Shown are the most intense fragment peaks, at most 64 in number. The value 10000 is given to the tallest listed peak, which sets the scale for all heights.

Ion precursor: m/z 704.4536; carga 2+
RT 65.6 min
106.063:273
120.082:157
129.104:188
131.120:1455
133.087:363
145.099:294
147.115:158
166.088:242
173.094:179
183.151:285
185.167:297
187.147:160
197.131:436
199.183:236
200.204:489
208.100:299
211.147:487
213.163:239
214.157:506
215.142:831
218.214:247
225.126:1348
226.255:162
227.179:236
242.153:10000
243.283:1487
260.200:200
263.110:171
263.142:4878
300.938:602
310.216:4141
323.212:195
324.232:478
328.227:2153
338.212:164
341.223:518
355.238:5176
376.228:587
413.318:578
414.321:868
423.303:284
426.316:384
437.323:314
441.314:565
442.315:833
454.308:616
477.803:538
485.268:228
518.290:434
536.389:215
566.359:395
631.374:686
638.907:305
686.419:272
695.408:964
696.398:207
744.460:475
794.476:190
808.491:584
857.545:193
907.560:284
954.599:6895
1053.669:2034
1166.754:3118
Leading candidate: IQIVPIIIEELK, 0.99
Modified residues: none
Calculated mass: 1406.8749 Da
Error: +12.6 ppm
Backbone bonds with an ion: 9 of 11
Neutral mass: 1406.893 Da
Residues whose order the peaks leave open: I1-Q2
Labelled peaks: y1-H2O = 129.104, y1 = 147.115, int PI-CO = 183.151, int IV-CO = 185.167, int VP = 197.131, int II-CO = 199.183, int PI = 211.147, int IV = 213.163, a2 = 214.157, b2-NH3 = 225.126, int II = 227.179, b2 = 242.153, y2 = 260.200, int IVP = 310.216, int PII = 324.232, b3-NH3 = 338.212, int QIV = 341.223, b3 = 355.238, int IVPI = 423.303, a4 = 426.316, b4 = 454.308, y8++ = 477.803, int IIEE = 485.268, y4 = 518.290, int PIIIE = 566.359, y5 = 631.374, y11-H2O++ = 638.907, int PIIIEE = 695.408, y6 = 744.460, y7 = 857.545, y8 = 954.599, y9 = 1053.669, y10 = 1166.754

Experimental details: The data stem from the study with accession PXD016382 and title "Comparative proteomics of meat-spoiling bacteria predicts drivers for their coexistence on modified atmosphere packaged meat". Sample conditions: material: bacterial cells; medium: meat simulation medium; time: exponential growth phase. The peptides result from digestion with trypsin. Fragmentation was carried out by HCD, with Q Exactive HF-X as the instrument.